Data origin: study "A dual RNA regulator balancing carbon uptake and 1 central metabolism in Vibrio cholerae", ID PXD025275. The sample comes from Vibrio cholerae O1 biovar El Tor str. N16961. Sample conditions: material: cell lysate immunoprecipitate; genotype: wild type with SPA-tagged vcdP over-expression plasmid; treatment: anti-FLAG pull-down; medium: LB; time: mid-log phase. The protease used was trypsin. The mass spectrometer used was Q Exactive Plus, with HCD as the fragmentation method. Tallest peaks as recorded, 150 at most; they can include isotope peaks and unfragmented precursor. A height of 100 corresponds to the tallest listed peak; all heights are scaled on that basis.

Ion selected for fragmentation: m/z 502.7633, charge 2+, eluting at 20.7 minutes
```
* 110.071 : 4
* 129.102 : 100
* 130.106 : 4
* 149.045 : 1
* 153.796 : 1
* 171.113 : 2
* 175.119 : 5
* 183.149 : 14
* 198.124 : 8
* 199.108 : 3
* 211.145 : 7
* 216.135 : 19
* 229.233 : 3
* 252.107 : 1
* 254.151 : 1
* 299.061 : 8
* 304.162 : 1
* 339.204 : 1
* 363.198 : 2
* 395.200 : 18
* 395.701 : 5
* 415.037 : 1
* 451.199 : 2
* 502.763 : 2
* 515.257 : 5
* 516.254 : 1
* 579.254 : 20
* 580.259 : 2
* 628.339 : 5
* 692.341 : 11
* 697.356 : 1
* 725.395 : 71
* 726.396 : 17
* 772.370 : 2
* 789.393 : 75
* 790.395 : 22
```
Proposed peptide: SKPIQM[Oxidation]ER, almost certain
Elemental formula: C41H73N13O14S | Theoretical neutral mass: 1003.5121 Da | Matched intensity: 71% | Bonds covered: 6 of 7 | Protein match: Lipoyl synthase (lipA, Q9KTF9) | Protein's organism: Vibrio cholerae | Stretches of unproven order: S1-K2
Fragment matches: [(175.119, "y1"), (304.162, "y2"), (451.199, "y3"), (579.254, "y4"), (692.341, "y5"), (789.393, "y6"), (395.200, "y6²⁺"), (216.135, "b2"), (515.257, "y4-CH4SO"), (628.339, "y5-CH4SO"), (725.395, "y6-CH4SO"), (772.370, "y6-NH3"), (363.198, "y6-CH4SO²⁺"), (198.124, "b2-H2O"), (199.108, "b2-NH3"), (502.763, "precursor²⁺"), (183.149, "int PI-CO"), (211.145, "int PI"), (339.204, "int PIQ"), (395.701, "y6²⁺ iso1"), (580.259, "y4 iso1"), (726.396, "y6-CH4SO iso1"), (790.395, "y6 iso1")]